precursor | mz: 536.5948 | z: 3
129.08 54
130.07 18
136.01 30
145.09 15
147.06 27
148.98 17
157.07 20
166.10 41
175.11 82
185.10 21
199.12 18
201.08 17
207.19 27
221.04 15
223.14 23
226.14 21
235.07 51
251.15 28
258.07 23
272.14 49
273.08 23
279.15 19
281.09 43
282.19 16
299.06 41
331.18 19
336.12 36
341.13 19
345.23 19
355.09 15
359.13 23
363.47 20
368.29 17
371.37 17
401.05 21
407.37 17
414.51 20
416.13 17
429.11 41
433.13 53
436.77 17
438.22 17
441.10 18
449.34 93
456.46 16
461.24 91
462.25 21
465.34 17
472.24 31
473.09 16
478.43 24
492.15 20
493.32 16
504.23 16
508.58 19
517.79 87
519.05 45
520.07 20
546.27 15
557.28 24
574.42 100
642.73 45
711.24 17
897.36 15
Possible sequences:
1. (-nh3)-QDPHLHPENPERR	99%
Modifications: ammonia loss on the N-terminus
Calculated monoisotopic mass: 1606.7601 Da
Mass error: +1.6 ppm
Matched intensity: 38%
Backbone bonds with an ion: 8 of 12
Protein match: Large ribosomal subunit protein bL28m (Mrpl28, Q9D1B9)
Taxon: Mus musculus
Measured neutral mass: 1606.763 Da
Order not shown by the fragments: Q1-P3, E8-N9, P10-E11
Peaks accounted for: {"166.10": "y(2)(2+)", "175.11": "y(1)", "199.12": "a(2)", "331.18": "y(2)", "401.05": "y(6)(2+)", "429.11": "y(10)(3+)", "449.34": "y(7)(2+)", "461.24": "b(4)", "462.25": "b(4)+i", "517.79": "y(8)(2+)", "557.28": "y(4)", "574.42": "y(9)(2+) or b(5)", "642.73": "y(10)(2+)", "711.24": "b(6)", "897.36": "y(7)"}

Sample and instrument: The analysed material came from Mus musculus. Experimental condition: material: spinal cord lysate; extract: SDS-PAGE gel slice, in-gel trypsin digest. Instrument: Orbitrap Fusion Lumos. MS2 resolution: low (0.5 m/z tolerance).